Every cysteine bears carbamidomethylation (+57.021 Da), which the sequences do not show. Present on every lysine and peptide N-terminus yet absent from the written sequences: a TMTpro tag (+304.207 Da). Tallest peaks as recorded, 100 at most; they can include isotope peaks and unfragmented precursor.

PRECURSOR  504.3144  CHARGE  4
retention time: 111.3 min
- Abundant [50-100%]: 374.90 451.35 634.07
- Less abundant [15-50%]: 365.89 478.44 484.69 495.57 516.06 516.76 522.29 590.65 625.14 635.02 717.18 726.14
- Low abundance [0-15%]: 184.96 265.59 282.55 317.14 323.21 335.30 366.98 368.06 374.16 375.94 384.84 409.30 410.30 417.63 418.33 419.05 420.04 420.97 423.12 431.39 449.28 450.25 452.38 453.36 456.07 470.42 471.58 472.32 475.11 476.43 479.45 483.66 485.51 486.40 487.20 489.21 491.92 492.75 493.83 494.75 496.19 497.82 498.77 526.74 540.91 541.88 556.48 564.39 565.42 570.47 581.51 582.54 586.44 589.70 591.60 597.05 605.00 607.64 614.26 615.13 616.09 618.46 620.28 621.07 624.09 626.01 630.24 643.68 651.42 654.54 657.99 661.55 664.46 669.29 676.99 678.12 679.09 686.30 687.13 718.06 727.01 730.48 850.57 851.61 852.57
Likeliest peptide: LNHVAAGLVSPSLK (0.99)
Theoretical neutral mass: 2013.2232 Da; Protein match: Serine/arginine-rich splicing factor 11 (SRSF11, Q05519); Precursor neutral mass: 2013.228 Da; Order not fixed by the main ion series: N2-V4, A5-G7, P11-S12
Peaks accounted for: 374.90 -> y4^2+, 384.84 -> b4^2+, 418.33 -> b1, 451.35 -> y1, 452.38 -> y1 13C, 484.69 -> b7^2+, 540.91 -> b8^2+, 564.39 -> y2, 565.42 -> y2 13C, 590.65 -> b9^2+, 615.13 -> y10-H2O^2+, 625.14 -> b10-H2O^2+, 634.07 -> b10^2+, 717.18 -> b12-H2O^2+, 726.14 -> b12^2+

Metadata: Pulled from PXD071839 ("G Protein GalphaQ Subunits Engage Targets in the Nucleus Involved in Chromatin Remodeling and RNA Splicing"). Sample organism: Homo sapiens. Sample conditions: strain: HEK293A; material: cells; extract: streptavidin pulldown of biotinylated proteins; multiplexed conditions: Galphaq(Q209L)-TurboID, Galphaq(wild type)-TurboID, TurboID-CaaX control. Cleavage enzyme: trypsin. Setup: Orbitrap Fusion, CID. Fragment tolerance: 0.5 m/z.